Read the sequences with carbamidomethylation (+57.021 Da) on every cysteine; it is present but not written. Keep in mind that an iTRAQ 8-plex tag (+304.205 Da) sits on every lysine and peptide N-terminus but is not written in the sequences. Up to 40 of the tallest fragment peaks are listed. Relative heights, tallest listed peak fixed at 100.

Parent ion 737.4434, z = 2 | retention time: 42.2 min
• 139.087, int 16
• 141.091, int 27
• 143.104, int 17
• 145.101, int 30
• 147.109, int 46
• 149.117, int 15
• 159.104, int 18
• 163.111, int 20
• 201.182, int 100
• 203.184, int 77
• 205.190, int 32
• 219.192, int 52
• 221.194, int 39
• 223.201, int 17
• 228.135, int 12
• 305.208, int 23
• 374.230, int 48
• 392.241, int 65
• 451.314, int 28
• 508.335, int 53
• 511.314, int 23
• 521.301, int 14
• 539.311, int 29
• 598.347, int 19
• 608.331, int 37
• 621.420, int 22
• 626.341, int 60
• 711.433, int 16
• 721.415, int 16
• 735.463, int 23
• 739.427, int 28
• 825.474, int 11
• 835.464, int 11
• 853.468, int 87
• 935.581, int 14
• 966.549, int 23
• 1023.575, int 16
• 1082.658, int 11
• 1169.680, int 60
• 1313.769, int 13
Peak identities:
- 451.314: y1 +K
- 508.335: y2 +G
- 621.420: y3 +L
- 735.463: y4 +N
- 935.581: y6 +SL
- 1082.658: y7 +F
- 392.241: b1 +S
- 539.311: b2 +F
- 626.341: b3 +S
- 739.427: b4 +L
- 853.468: b5 +N
- 966.549: b6 +L
- 1023.575: b7 +G
- 521.301: b2-H2O
- 608.331: b3-H2O
- 721.415: b4-H2O
- 835.464: b5-H2O
- 511.314: a2
- 598.347: a3
- 711.433: a4
- 825.474: a5
- 228.135: int. LN
- 305.208: cleaved tag
Best hit: SFSLNLGK
Confidence in the match: near certain
Mods: only the fixed ones
Mass error: -6.1 ppm
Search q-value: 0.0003

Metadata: The sample material stems from Capra hircus. Proteolysis: trypsin. The peptides were measured on Q Exactive HF.